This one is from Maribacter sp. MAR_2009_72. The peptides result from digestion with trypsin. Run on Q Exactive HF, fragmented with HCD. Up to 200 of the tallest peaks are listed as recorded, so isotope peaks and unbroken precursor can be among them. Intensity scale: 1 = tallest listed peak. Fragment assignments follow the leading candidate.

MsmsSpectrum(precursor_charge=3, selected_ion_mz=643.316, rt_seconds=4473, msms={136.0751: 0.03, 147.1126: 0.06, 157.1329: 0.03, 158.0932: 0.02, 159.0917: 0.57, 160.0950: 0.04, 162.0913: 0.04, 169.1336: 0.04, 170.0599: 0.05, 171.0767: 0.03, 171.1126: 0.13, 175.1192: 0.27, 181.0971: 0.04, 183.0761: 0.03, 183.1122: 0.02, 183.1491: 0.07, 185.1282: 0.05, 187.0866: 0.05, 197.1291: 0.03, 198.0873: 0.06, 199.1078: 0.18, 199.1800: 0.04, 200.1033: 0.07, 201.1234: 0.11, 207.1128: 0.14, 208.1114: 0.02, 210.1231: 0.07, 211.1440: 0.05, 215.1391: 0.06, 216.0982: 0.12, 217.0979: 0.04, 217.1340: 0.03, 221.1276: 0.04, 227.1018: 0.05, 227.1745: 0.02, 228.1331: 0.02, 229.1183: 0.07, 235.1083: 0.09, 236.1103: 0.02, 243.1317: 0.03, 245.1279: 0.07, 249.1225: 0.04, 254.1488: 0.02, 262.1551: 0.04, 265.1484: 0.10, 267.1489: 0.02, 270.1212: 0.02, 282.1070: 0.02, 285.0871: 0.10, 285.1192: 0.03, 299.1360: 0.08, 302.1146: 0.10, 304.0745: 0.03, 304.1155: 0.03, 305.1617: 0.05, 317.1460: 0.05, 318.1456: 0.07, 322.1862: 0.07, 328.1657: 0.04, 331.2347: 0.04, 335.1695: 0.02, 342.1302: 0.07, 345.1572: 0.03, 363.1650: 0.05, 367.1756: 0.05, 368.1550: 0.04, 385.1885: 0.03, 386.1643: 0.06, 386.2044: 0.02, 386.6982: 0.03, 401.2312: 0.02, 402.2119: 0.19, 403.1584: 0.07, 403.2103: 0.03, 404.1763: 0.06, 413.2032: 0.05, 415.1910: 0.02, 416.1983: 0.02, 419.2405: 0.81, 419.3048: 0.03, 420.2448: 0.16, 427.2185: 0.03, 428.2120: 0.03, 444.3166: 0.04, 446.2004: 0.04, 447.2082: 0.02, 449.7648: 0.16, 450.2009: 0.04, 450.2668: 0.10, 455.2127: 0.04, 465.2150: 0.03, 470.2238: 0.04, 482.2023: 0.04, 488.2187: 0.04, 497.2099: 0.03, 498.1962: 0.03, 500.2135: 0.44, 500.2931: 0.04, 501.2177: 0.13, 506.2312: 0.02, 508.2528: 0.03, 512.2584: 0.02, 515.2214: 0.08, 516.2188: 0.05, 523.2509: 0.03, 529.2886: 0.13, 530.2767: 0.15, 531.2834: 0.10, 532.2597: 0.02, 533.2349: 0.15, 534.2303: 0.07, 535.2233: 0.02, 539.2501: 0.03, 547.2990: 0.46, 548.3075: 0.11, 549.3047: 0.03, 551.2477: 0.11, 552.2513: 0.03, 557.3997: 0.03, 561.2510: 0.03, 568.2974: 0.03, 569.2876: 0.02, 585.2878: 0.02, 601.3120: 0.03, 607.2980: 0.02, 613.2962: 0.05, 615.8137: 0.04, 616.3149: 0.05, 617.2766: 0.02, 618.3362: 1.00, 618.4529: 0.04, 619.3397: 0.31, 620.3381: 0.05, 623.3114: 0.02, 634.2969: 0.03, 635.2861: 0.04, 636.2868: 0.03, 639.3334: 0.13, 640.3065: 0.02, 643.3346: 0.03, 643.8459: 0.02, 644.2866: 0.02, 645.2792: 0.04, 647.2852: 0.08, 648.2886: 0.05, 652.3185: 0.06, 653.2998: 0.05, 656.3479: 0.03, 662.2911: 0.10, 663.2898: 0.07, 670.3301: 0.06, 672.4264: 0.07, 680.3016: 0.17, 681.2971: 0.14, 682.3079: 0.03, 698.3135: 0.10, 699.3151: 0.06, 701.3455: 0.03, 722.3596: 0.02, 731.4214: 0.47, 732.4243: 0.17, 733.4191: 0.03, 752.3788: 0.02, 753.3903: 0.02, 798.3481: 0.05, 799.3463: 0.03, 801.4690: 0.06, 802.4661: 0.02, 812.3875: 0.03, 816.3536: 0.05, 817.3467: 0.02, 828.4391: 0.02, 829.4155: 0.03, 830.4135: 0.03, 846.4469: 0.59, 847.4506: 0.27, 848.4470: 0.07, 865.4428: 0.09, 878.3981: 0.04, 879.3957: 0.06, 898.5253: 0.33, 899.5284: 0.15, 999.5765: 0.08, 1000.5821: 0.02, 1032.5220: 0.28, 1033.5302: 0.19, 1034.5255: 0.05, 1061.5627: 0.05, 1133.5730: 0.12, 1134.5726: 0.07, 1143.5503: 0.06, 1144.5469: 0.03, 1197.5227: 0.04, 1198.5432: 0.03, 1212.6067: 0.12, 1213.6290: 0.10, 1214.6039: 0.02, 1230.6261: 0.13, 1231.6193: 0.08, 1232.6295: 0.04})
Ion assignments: y(5) at 618.3362 | y(3) at 419.2405 | y(7) at 846.4469 | immonium W at 159.0917 | y(6) at 731.4214 | y(4) at 547.2990 | internal-PTWD at 500.2135 | y(5) M+1 at 619.3397 | y(8) at 1032.5220 | y(7) M+1 at 847.4506 | y(1) at 175.1192 | y(8) M+1 at 1033.5302 | y(3)-NH3 at 402.2119 | internal-PT at 199.1078 | b(6)-H2O at 680.3016 | y(6) M+1 at 732.4243 | y(3) M+1 at 420.2448 | y(4)-NH3 at 530.2767 | b(5)-H2O at 533.2349 | a(2) at 207.1128 | internal-PTWD M+1 at 501.2177 | internal-PT-CO at 171.1126 | y(4)-H2O at 529.2886 | y(10) at 1230.6261 | internal-TN at 216.0982 | y(9) at 1133.5730 | y(10)-H2O at 1212.6067 | internal-DL-CO at 201.1234 | b(5) at 551.2477 | y(4) M+1 at 548.3075 | internal-WD at 302.1146 | b(6) at 698.3135 | y(4)-NH3 M+1 at 531.2834 | b(2) at 235.1083 | internal-TNT-H2O at 299.1360 | y(10) M+1 at 1231.6193 | y(7) M+2 at 848.4470 | y(2) at 322.1862 | internal-TWD at 403.1584 | b(3)-H2O at 318.1456 | internal-AQ at 200.1033 | internal-DL at 229.1183 | y(9) M+1 at 1134.5726 | y(3)++ at 210.1231 | internal-FP at 245.1279 | b(6) M+1 at 699.3151 | internal-TN-H2O at 198.0873 | b(8)-NH3 at 879.3957 | internal-STNT at 404.1763 | y(8) M+2 at 1034.5255 | internal-TNT at 317.1460 | y(5) M+2 at 620.3381 | internal-PTWDL at 613.2962 | internal-LA at 185.1282 | internal-PTW-H2O at 367.1756 | y(10)++ M+1 at 616.3149 | internal-NTF at 363.1650 | y(2)-NH3 at 305.1617 | y(10)++ at 615.8137 | internal-PT-H2O at 181.0971 | b(8)-H2O at 878.3981 | b(2)-H2O at 217.0979 | immonium W M+1 at 160.0950 | b(10) at 1197.5227 | internal-TF-CO at 221.1276 | internal-TF at 249.1225 | y(10) M+2 at 1232.6295 | b(4) at 450.2009 | internal-FP-CO at 217.1340 | y(5)-NH3 at 601.3120 | a(5) at 523.2509 | internal-NTF-H2O at 345.1572 | b(5) M+1 at 552.2513 | y(7)-NH3 M+1 at 830.4135 | internal-PTW at 385.1885 | internal-DLAQ at 428.2120 | y(7)-NH3 at 829.4155 | internal-LA-CO at 157.1329 | y(8)-NH3++ at 508.2528 | y(7)-H2O at 828.4391 | internal-FPTW at 532.2597 | y(3)-H2O at 401.2312 | y(1)-NH3 at 158.0932 | b(2) M+1 at 236.1103 | y(10)-NH3++ at 607.2980
Peptide call: FSTNTFPTWDLAQPFR
Probability correct: 99%
Other contenders: none found
Theoretical neutral mass: 1926.9264 Da
Intensity explained: 67%
Cleavages seen: 13 of 15
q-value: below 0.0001
Probable second peptide in the scan: AGMPLSDGSITPEDILAIK, 3+, precursor 643.34. Ions: y(1) at 147.1126 | y(3) at 331.2347 | y(4) at 444.3166 | y(5) at 557.3997 | y(6) at 672.4264 | y(7) at 801.4690 | b(9) at 816.3536 | y(8) at 898.5253 | y(9) at 999.5765